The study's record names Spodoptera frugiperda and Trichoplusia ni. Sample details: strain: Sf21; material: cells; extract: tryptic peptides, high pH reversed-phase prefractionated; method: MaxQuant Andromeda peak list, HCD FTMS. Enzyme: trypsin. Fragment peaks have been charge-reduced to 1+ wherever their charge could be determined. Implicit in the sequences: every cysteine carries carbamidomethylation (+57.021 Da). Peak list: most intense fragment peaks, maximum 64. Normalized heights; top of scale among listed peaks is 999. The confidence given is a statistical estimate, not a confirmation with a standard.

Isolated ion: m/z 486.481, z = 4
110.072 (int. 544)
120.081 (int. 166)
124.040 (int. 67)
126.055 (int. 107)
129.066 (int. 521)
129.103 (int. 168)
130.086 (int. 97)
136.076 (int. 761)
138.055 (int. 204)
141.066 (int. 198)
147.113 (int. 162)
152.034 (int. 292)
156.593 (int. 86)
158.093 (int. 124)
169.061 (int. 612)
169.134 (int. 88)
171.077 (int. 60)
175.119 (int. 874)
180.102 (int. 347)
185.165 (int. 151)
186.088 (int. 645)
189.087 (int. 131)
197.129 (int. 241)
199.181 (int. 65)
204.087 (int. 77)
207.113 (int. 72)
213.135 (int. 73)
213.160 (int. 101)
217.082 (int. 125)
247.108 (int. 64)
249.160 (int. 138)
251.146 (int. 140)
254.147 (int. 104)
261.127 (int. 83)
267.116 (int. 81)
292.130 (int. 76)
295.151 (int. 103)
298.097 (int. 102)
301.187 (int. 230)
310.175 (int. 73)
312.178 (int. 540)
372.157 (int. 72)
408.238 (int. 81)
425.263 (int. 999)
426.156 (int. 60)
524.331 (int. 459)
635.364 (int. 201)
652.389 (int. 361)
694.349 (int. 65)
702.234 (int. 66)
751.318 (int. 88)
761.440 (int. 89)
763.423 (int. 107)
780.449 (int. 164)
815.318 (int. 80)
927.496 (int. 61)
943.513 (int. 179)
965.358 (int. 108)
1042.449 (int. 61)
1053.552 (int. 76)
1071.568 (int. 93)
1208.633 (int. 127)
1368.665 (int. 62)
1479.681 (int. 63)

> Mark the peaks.
175.119 y1, 312.178 y2, 156.593 y2²⁺, 425.263 y3, 213.135 y3²⁺, 524.331 y4, 652.389 y5, 780.449 y6, 943.513 y7, 1071.568 y8, 1208.633 y9, 1368.665 y10, 186.088 b2, 295.151 y2-NH3, 408.238 y3-NH3, 635.364 y5-NH3, 763.423 y6-NH3, 1479.681 y11-H2O, 169.061 b2-NH3, 751.318 b12-NH3²⁺, 158.093 a2, 185.165 int. VL-CO, 213.160 int. VL, 261.127 int. LM[Oxidation], 292.130 int. QY, 298.097 int. CH, 426.156 int. CHQ, 110.072 imm H, 136.076 imm Y

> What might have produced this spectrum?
{"GQLM[Oxidation]ECHQYQQVLHR": "very high, 99%"}

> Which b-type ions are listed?
b2.

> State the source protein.
Basic proline-rich protein (LOC118273168, A0A2H1X1N6, Spodoptera frugiperda), residues 40 to 54 (not unique: other genes encoding it, 1).